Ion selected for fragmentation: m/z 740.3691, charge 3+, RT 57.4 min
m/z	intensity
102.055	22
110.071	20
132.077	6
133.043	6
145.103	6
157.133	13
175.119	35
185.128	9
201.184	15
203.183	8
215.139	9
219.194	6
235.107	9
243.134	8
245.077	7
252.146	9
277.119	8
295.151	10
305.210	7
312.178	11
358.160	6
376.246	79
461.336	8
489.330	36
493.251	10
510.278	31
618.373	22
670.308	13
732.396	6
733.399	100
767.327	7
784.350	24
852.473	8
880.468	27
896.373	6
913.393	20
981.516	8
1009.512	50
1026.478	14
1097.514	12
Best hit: (+304.21)-AIEDFELALENC(+57.02)PTHR - confident
Elemental formula: C89[13C]7H151N26[15N]O31S; Matched intensity: 91%; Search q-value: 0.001
Annotation:
102.055	22	imm E
110.071	20	imm H
132.077	6	n/a
133.043	6	imm C(cam)
145.103	6	n/a
157.133	13	int(LA-CO)
175.119	35	y1
185.128	9	int(LA)
201.184	15	n/a
203.183	8	n/a
215.139	9	int(IE-CO)
219.194	6	n/a
235.107	9	n/a
243.134	8	int(IE)
245.077	7	int(ED)
252.146	9	n/a
277.119	8	int(FE)
295.151	10	y2-NH3
305.210	7	tag ion
312.178	11	y2
358.160	6	int(IED)
376.246	79	b1
461.336	8	a2
489.330	36	b2
493.251	10	y4-NH3
510.278	31	y4
618.373	22	b3
670.308	13	y5
732.396	6	n/a
733.399	100	b4
767.327	7	y6-NH3
784.350	24	y6
852.473	8	a5
880.468	27	b5
896.373	6	y7-NH3
913.393	20	y7
981.516	8	a6
1009.512	50	b6
1026.478	14	y8
1097.514	12	y9

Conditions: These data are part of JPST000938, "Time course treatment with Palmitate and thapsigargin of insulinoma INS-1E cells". Organism: Rattus rattus. Experimental condition: material: INS-1E insulinoma cells; strain: INS-1E. Digestion: trypsin. Acquired on LTQ Orbitrap Velos with HCD.